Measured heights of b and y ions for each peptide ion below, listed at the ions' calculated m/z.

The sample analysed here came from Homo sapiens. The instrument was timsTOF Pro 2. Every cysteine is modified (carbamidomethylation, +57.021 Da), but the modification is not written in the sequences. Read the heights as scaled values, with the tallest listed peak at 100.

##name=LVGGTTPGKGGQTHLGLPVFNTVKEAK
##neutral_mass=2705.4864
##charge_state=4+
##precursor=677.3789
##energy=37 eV
1574.865; 6 b17
1302.742; 54 y12
1245.720; 37 y11
1190.653; 45 y23²⁺
1154.616; 34 b13
1140.129; 66 y22²⁺
1132.636; 43 y10
1116.610; 73 b23²⁺
1089.605; 58 y21²⁺
1035.583; 30 y9
1016.552; 68 b21²⁺
959.531; 50 b20²⁺
948.521; 6 y18²⁺
936.515; 42 y8
885.997; 58 b19²⁺
827.470; 44 y15²⁺
789.446; 94 y7
787.936; 100 b17²⁺
731.394; 63 b16²⁺
708.417; 54 y13²⁺
675.404; 43 y6
574.356; 30 y5
566.822; 39 y10²⁺
529.298; 77 b6
475.287; 42 y4
468.761; 64 y8²⁺
347.193; 42 y3
327.203; 52 b4
213.160; 27 b2

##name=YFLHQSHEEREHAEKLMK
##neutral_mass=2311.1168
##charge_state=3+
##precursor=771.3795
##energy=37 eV
1171.517; 13 b9
1017.993; 56 b16²⁺
961.451; 68 b15²⁺
944.958; 51 y15²⁺
876.428; 56 y14²⁺
812.399; 100 y13²⁺
689.341; 47 b5
635.832; 56 y10²⁺
519.332; 40 y4
391.237; 52 y3
278.153; 44 y2

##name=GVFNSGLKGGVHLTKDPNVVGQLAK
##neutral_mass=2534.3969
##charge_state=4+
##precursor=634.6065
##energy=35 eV
1382.800; 31 y13
1269.716; 35 y12
1168.668; 28 y11
1040.573; 43 y10
931.036; 100 y18²⁺
925.547; 23 y9
866.989; 90 y17²⁺
860.462; 26 b9
838.478; 40 y16²⁺
714.451; 97 y7
684.375; 73 b14²⁺
635.362; 88 y12²⁺
615.382; 50 y6
516.314; 56 y5
331.234; 79 y3

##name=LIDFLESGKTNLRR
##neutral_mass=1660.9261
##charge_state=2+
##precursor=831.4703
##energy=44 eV
1173.670; 17 y10
931.543; 52 y8
844.511; 59 y7
659.395; 72 y5
489.271; 100 b4

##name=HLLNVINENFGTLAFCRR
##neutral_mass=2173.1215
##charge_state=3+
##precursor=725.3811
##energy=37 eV
1019.039; 100 y17²⁺
962.497; 82 y16²⁺
933.515; 36 b8
905.954; 45 y15²⁺
804.473; 39 b7
799.399; 27 y13²⁺
742.857; 47 y12²⁺
690.430; 21 b6
685.835; 37 y11²⁺
577.346; 31 b5
411.724; 54 y6²⁺
364.234; 23 b3
251.150; 37 b2

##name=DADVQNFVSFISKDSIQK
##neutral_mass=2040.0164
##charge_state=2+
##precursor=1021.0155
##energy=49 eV
1653.776; 42 b15
1566.743; 32 b14
1451.717; 16 b13
1251.694; 24 y11
1152.626; 68 y10
1065.594; 60 y9
918.525; 71 y8
889.405; 44 b8
805.441; 100 y7
790.337; 37 b7
718.409; 44 y6
643.268; 69 b6
590.314; 37 y5
529.225; 48 b5
475.287; 33 y4
401.167; 42 b4
388.255; 35 y3

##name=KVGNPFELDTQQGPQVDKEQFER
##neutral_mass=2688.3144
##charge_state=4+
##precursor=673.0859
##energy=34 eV
1332.654; 44 y11
1275.633; 42 y10
1229.616; 30 b11
1101.557; 38 b10
1050.521; 27 y8
1023.990; 38 y17²⁺
1000.510; 18 b9
959.469; 56 y16²⁺
951.453; 33 y7
902.927; 57 y15²⁺
885.483; 23 b8
845.413; 48 y14²⁺
836.426; 65 y6
820.407; 68 b15²⁺
794.889; 45 y13²⁺
772.399; 89 b7
730.860; 67 y12²⁺
708.331; 48 y5
707.852; 47 b13²⁺
679.341; 69 b12²⁺
666.831; 47 y11²⁺
643.356; 41 b6
638.320; 100 y10²⁺
579.289; 42 y4
551.282; 92 b10²⁺
496.288; 8 b5
476.230; 70 y7²⁺
451.230; 48 y3
443.245; 58 b8²⁺
399.235; 35 b4

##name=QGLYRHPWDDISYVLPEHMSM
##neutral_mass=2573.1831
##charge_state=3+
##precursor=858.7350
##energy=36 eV
1381.665; 56 b11
1306.617; 28 y11
1193.533; 46 y10
1169.557; 50 b19²⁺
1138.517; 42 y18²⁺
1106.501; 32 y9
1056.985; 100 y17²⁺
943.438; 37 y8
922.460; 37 b15²⁺
910.405; 99 y15²⁺
865.918; 70 b14²⁺
844.369; 73 y7
816.384; 99 b13²⁺
755.395; 43 b6
734.852; 83 b12²⁺
731.285; 56 y6
691.336; 51 b11²⁺
634.794; 57 b10²⁺
505.190; 45 y4

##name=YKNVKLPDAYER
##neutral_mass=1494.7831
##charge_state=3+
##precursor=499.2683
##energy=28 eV
1090.589; 33 y9
1029.573; 10 b9
991.521; 30 y8
863.426; 51 y7
750.342; 100 y6
746.456; 22 b6
666.867; 41 y11²⁺
661.343; 22 b11²⁺
653.289; 77 y5
633.372; 64 b5
602.820; 93 y10²⁺
545.798; 42 y9²⁺
538.262; 59 y4
505.277; 63 b4
496.264; 38 y8²⁺
479.771; 29 b8²⁺
467.225; 37 y3
432.217; 60 y7²⁺
406.208; 37 b3
375.674; 70 y6²⁺
373.732; 53 b6²⁺
292.166; 41 b2

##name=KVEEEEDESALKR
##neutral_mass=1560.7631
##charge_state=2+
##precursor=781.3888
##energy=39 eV
1433.675; 50 y12
1334.607; 50 y11
1205.564; 81 y10
1076.522; 55 y9
988.411; 27 b8
947.479; 50 y8
859.368; 91 b7
818.437; 47 y7
744.341; 37 b6
703.410; 70 y6
574.367; 47 y5
486.256; 37 b4
357.213; 100 b3

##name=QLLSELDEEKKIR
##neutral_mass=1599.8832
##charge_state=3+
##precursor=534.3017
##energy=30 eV
1246.664; 17 y10
1159.632; 13 y9
1030.589; 17 y8
928.462; 10 b8
917.505; 17 y7
802.478; 3 y6
736.920; 23 y12²⁺
680.378; 42 y11²⁺
673.436; 6 y5
623.836; 100 y10²⁺
580.320; 17 y9²⁺
571.309; 21 b5
544.393; 63 y4
515.798; 27 y8²⁺
416.298; 36 y3
401.743; 23 y6²⁺
337.221; 17 y5²⁺
288.203; 42 y2